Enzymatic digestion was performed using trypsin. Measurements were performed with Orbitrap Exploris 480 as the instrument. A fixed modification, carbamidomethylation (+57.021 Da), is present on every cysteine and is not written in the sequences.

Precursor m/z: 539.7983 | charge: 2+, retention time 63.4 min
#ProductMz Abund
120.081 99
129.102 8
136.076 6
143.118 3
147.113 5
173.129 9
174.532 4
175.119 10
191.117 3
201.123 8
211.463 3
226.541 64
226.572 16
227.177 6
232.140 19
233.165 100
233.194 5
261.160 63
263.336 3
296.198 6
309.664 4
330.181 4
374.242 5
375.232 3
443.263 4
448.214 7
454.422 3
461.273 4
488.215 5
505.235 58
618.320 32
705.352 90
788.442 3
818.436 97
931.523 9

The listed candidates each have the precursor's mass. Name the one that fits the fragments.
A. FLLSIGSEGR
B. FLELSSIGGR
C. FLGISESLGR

Option A. The matched b and y ions number 12 for A, 5 for B and 5 for C.

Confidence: 0.99
Annotation:
mz,ion
233.165,a2+
120.081,imm(F)
818.436,y8+
705.352,y7+
261.160,b2+
505.235,y5+
618.320,y6+
232.140,y2+
175.119,y1+
931.523,y9+
173.129,int(LS-CO)
201.123,int(LS)
448.214,y4+
227.177,int(LL)
374.242,b3+
443.263,b4-H2O+
309.664,y6++
461.273,b4+